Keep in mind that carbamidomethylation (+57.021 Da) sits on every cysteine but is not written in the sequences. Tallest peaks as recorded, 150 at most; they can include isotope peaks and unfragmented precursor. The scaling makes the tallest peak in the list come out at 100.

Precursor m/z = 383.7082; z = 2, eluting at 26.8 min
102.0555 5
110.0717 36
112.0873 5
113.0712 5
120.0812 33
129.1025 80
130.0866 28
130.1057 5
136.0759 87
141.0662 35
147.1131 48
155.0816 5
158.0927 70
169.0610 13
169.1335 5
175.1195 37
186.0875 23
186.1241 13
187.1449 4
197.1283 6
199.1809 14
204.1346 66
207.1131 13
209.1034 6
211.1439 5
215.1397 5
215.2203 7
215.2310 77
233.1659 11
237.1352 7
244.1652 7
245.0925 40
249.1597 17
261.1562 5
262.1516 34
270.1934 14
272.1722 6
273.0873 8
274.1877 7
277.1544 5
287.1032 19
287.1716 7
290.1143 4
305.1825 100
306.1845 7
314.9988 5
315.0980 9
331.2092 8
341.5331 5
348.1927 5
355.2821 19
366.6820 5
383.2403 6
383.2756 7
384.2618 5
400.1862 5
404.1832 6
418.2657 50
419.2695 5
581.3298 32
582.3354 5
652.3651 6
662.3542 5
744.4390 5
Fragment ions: y1-H2O (129.1025); y1-NH3 (130.0866); y1-H2O M+1 (130.1057); immonium Y (136.0759); y1 (147.1131); a2 (158.0927); b2-NH3 (169.0610); b2 (186.0875); y2-H2O (186.1241); IT-CO internal (187.1449); IT-H2O internal (197.1283); y2 (204.1346); IT internal (215.1397); YI-CO internal (249.1597); YI internal (277.1544); y3-H2O (287.1716); y3 (305.1825); y3 M+1 (306.1845); AYI internal (348.1927); y4 (418.2657); y4 M+1 (419.2695); y5 (581.3298); y5 M+1 (582.3354); y6 (652.3651)
Hits:
1. NAYITGK 99%
Modified residues: none | Chemical formula: C34H55N9O11 | Theoretical neutral mass: 765.4021 Da | Mass error: -0.3 ppm | Cleavages seen: 6 of 6 | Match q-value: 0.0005 | Protein match: Polyprenal reductase (SRD5A3, Q9H8P0) | Residues: 187-193 | Order not shown by the fragments: none

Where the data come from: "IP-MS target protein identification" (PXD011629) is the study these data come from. Cleavage enzyme: trypsin. The fragmentation method was HCD.